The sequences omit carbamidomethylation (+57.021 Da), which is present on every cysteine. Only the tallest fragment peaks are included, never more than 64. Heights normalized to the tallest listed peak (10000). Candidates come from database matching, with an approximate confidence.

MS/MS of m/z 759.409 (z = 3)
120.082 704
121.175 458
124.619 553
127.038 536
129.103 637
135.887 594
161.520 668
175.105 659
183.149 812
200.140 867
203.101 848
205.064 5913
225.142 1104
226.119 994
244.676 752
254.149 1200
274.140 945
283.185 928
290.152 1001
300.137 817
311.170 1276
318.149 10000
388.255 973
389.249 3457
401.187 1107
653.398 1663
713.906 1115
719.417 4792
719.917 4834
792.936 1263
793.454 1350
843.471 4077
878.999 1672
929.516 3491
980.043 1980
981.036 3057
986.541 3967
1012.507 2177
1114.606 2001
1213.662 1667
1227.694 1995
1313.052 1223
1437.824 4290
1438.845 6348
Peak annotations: 318.15 is b(3) | 205.06 is b(2) | 719.92 is y(13)++ iso1 | 719.42 is y(13)++ | 1437.82 is y(13) | 843.47 is y(15)++ | 986.54 is y(9) | 929.52 is y(8) | 1114.61 is y(10) | 1227.69 is y(11) | 980.04 is y(18)++ | 879.00 is y(16)++ | 792.94 is y(14)++ | 254.15 is b(3)-CH4SO | 401.19 is b(4)-H2O | 290.15 is a(3) | 388.26 is y(3) | 274.14 is int(TTA) | 203.10 is int(TT) | 300.14 is b(3)-H2O | 120.08 is imm(F) | 129.10 is y(1)-H2O
Peptide: M(+15.99)GITTATFPILQGHFSAVLQK
Probability correct: 0.99
Other candidates: none found
Formula: C104H166N26O29S
Monoisotopic mass: 2275.2035 Da
Backbone bonds with an ion: 11 of 20
Protein match: Fanconi anemia group J protein (BRIP1, Q9BX63)
Protein positions: 480-500
Protein's organism: Homo sapiens
Observed mass: 2275.205 Da

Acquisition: The material is from Homo sapiens. Method-development study that tests isoelectric focusing of peptides on immobilized pH gradient (IPG) strips as a first fractionation dimension for deep shotgun proteomics of HEK293 cells. Different strip types, strip cutting schemes (e.g. 6 versus 24 pieces), peptide loads (25 µg, 250 µg, 1 mg) and elution steps were compared, with unfractionated digests as reference. Experimental condition: run type: fraction series; strain: HEK293; material: cells; dose: 250 µg peptide; fraction: 06. The digest was prepared with trypsin. Precursor fragmentation: HCD.